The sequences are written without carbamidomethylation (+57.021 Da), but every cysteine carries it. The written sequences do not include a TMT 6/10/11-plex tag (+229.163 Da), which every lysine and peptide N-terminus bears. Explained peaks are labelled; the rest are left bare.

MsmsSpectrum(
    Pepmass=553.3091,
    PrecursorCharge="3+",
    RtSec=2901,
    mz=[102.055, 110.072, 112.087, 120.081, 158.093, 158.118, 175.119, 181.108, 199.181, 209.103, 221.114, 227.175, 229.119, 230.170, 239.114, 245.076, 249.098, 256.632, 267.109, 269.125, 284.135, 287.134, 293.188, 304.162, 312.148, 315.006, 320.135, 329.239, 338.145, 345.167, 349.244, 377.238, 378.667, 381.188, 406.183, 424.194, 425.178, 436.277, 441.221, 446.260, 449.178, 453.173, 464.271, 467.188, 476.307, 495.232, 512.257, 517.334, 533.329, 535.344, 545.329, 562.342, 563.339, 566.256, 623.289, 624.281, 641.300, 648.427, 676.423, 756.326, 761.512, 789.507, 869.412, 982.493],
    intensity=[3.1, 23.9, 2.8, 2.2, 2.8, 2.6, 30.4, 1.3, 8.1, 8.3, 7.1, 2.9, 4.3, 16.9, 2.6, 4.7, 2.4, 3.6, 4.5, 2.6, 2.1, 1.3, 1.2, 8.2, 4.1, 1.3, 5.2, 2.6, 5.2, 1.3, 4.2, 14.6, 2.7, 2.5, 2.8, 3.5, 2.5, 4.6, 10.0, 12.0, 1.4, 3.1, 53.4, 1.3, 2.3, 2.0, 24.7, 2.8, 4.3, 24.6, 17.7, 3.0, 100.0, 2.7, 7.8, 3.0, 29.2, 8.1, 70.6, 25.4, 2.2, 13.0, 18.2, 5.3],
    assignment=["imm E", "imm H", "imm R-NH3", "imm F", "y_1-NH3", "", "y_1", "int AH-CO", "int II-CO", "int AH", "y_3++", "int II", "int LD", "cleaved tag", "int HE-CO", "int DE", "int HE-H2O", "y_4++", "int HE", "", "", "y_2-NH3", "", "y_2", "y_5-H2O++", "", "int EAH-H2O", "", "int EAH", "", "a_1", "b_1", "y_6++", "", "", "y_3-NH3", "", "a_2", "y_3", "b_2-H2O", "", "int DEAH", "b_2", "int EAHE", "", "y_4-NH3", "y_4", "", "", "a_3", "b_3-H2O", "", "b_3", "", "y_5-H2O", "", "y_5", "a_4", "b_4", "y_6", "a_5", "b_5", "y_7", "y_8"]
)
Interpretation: FSVIILDEAHER (0.99)
Modifications: only the fixed ones | Elemental formula: C72[13C]4H121N18[15N]O22 | Theoretical neutral mass: 1656.9038 Da | Precursor mass error: +1.0 ppm | Cleavages seen: 11 of 11 | Protein: Probable ATP-dependent RNA helicase DHX40 (Dhx40, Q6PE54) | Residues: 167-178 | Organism: Mus musculus | Precursor neutral mass: 1656.905 Da

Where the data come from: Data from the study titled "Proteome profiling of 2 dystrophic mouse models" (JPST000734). Sample from Mus musculus. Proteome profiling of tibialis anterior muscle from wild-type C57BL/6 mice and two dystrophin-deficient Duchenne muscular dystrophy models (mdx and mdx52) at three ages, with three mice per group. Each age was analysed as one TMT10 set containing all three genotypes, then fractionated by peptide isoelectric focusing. The protein sample was treated with trypsin for digestion. The instrument in this experiment was Q Exactive; ions were fragmented by HCD.